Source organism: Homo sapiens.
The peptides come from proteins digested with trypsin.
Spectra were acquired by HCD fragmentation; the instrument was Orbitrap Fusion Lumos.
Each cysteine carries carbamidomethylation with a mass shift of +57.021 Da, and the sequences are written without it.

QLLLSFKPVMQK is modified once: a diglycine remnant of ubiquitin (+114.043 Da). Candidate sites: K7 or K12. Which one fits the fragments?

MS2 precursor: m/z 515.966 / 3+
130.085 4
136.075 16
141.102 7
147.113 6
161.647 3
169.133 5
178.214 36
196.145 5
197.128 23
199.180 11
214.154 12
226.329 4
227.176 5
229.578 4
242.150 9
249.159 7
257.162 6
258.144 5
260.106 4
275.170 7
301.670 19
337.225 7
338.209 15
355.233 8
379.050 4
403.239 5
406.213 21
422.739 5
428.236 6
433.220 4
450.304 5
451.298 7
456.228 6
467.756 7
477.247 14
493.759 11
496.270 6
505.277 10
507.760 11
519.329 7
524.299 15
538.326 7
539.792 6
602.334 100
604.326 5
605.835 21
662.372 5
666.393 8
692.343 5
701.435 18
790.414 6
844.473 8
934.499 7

K7 bears the modification, and the peptide is QLLLSFK(gg)PVMQK. The fragment evidence, y5^2+ at 301.670, y3 at 406.213 and y5 at 602.334, agrees with K7 but not with K12.

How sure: 0.99
Fragment assignments:
147.113 → y1
275.170 → y2
406.213 → y3
505.277 → y4
602.334 → y5
301.670 → y5^2+
844.473 → y6
422.739 → y6^2+
496.270 → y7^2+
539.792 → y8^2+
242.150 → b2
355.233 → b3
130.085 → y1-17
257.162 → y2-18
258.144 → y2-17
337.225 → b3-18
338.209 → b3-17
450.304 → b4-18
451.298 → b4-17
538.326 → b5-17
214.154 → a2
169.133 → int PV-28
197.128 → int PV
199.180 → int LL-28
227.176 → int LL
260.106 → int MQ
456.228 → int PVMQ
477.247 → int SFK(gg)